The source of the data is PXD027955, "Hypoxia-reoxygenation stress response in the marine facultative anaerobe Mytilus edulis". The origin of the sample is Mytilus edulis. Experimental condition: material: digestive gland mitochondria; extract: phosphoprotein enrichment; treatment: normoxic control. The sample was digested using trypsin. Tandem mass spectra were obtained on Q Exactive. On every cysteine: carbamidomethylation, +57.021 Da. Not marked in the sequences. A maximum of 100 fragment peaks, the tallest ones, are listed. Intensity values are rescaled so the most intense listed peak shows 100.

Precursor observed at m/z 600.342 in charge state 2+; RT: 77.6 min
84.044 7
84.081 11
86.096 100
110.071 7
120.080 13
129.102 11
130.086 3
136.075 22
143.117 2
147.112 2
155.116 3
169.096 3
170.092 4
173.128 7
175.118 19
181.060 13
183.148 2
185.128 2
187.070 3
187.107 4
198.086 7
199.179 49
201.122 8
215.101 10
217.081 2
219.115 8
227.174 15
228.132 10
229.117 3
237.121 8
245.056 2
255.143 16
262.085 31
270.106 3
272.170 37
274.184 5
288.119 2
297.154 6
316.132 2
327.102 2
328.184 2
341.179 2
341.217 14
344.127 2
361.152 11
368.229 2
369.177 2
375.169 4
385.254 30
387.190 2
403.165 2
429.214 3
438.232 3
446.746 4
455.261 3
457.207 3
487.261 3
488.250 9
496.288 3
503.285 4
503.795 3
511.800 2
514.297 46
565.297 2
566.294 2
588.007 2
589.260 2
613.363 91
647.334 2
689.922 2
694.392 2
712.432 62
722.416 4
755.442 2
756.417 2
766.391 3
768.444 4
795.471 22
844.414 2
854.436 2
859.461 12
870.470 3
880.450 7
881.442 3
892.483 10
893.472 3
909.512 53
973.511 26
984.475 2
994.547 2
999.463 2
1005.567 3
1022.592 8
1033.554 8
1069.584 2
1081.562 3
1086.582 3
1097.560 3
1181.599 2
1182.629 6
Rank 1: ILNM(ox)VVEIPR (very high)
Molecular formula: C53H94N14O15S
Theoretical neutral mass: 1198.6744 Da
Explained intensity: 70%
Backbone bonds with an ion: 9 of 9
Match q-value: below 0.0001
From protein: Inorganic pyrophosphatase (MEDL_43869, A0A8S3TC42)
Protein positions: 60-69
Taxon: Mytilus edulis
Precursor neutral mass: 1198.669 Da
Stretches of unproven order: none
Annotation:
84.044	E-H2O immonium
86.096	L/I immonium
175.118	y1
199.179	a2
201.122	internal VE-CO
227.174	b2
228.132	internal LN
229.117	internal VE
255.143	y2-NH3
262.085	internal NM(ox)
272.170	y2
328.184	internal VVE
341.217	b3
361.152	internal NM(ox)V
368.229	y3-NH3
375.169	internal LNM(ox)
385.254	y3
455.261	y8-CH4SO++
487.261	y8++
488.250	b4
496.288	y4-H2O
514.297	y4
613.363	y5
712.432	y6
795.471	y7-CH4SO
859.461	y7
909.512	y8-CH4SO
973.511	y8
1022.592	y9-CH4SO
1086.582	y9